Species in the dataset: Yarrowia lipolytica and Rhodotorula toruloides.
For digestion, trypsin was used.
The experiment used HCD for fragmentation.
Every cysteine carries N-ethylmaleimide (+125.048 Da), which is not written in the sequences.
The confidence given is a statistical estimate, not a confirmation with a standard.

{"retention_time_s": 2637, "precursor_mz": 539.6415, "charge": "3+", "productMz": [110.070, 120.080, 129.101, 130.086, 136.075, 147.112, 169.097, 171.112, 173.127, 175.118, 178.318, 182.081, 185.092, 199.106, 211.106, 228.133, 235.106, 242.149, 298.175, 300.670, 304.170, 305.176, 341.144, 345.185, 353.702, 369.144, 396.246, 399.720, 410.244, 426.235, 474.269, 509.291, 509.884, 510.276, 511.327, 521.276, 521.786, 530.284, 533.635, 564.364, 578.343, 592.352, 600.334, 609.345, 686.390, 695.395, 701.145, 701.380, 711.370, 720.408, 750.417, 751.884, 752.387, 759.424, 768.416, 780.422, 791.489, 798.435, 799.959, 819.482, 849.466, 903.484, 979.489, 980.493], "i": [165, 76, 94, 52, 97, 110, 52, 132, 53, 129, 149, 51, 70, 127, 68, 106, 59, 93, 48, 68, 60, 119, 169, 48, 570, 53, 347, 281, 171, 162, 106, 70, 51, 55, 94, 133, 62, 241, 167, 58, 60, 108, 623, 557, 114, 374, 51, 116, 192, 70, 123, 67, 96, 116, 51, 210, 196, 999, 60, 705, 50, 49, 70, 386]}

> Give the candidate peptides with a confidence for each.
VQGRPAPLPTPDQIK
Reliability: almost certain, 99%
Alternative assignments: none

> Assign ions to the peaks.
798.435: y7
819.482: b8
600.334: y5
353.702: b7^2
609.345: b6
695.395: y13^2
399.720: y7^2
780.422: y7-18
791.489: a8
410.244: b8^2
341.144: int PDQ
533.635: precursor-18^3
171.112: int PT-28
199.106: int PT
750.417: y14-18^2
305.176: b6^2
701.380: y6
759.424: y14^2
686.390: y13-18^2
147.112: y1
228.133: b2
129.101: y1-18
242.149: int QI
509.291: b10^2
211.106: b2-17
300.670: y5^2
130.086: y1-17
169.097: int PA